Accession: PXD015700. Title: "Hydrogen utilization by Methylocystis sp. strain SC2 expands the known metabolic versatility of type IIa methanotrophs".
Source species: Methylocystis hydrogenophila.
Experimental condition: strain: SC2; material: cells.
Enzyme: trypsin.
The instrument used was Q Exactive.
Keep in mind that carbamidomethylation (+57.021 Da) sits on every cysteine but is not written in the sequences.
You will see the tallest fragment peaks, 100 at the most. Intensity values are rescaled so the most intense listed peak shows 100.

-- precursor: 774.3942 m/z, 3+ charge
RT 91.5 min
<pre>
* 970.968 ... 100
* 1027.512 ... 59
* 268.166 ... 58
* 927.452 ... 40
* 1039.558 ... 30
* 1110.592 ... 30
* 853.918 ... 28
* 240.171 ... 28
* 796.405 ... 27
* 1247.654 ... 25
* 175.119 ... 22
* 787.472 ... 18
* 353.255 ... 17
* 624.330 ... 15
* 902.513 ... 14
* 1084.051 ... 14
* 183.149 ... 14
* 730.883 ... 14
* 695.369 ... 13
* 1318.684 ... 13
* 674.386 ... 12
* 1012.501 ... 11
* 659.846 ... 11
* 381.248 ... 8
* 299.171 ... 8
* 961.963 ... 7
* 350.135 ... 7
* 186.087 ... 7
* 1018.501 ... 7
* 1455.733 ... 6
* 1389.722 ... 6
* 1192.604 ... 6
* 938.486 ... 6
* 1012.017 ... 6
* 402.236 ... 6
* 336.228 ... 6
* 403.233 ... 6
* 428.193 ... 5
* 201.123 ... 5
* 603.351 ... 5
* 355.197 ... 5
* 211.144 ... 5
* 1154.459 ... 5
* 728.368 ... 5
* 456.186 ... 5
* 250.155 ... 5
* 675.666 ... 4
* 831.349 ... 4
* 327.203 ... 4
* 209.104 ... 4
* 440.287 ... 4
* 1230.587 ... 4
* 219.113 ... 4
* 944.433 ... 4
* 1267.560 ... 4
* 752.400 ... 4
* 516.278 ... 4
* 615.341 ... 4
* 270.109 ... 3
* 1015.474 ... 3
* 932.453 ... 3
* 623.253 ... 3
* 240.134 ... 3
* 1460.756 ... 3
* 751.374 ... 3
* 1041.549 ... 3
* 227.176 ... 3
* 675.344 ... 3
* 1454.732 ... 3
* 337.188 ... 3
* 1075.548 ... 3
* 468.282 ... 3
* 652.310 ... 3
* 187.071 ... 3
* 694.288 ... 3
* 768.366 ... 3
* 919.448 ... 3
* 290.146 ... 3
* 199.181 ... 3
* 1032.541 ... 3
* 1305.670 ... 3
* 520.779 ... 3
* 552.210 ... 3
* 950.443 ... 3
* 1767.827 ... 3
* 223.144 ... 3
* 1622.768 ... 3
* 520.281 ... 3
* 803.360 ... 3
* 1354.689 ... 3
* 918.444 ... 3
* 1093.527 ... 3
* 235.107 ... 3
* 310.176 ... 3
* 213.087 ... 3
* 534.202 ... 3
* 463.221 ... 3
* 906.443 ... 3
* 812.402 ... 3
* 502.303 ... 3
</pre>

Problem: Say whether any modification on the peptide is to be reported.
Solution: No reportable modification.

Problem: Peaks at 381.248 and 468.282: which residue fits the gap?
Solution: A difference of 87.034 is observed; it matches serine (S), residue mass 87.032.

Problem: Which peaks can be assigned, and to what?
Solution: y1 +R = 175.12, y2 +D = 290.15, y3 +I = 403.23, y4 +V = 502.30, y5 +T = 603.35, y6 +A = 674.39, y7 +I = 787.47, y9 +HD = 1039.56, y9^2+ = 520.28, y10 +A = 1110.59, y11 +H = 1247.65, y11^2+ = 624.33, y12 +A = 1318.68, y12^2+ = 659.85, y13 +A = 1389.72, y13^2+ = 695.37, y14 +A = 1460.76, y14^2+ = 730.88, y15^2+ +M = 796.41, y16^2+ +D = 853.92, y17^2+ +F = 927.45, y18^2+ +S = 970.97, y19^2+ +L = 1027.51, y20^2+ +I = 1084.05, b3 +GPI = 268.17, b4 +L = 381.25, b5 +S = 468.28, b9 = 932.45, y17-18^2+ = 918.44, y18-18^2+ = 961.96, y19-18^2+ = 1018.50, y20-17^2+ = 1075.55, b3-18 = 250.16, a3 = 240.17, a4 = 353.26, a5 = 440.29, internal PI-28 = 183.15, internal IL-28 = 199.18, internal LS = 201.12, internal AH = 209.10, internal PI = 211.14, internal IL = 227.18, internal SF = 235.11, internal SFD = 350.14, internal LSFD = 463.22, y9^2+ isotope = 520.78

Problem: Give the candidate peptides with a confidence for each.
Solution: GPILSFDMAAAHAHDIATVIDR
Posterior probability: 0.99
Runners-up: n/a

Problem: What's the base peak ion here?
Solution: m/z 970.968 is labelled y18^2+, which refers to the last 18 residues (SFDMAAAHAHDIATVIDR), charge 2+.

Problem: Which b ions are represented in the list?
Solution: b3, b4, b5 and b9.

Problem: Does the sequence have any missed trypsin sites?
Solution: No.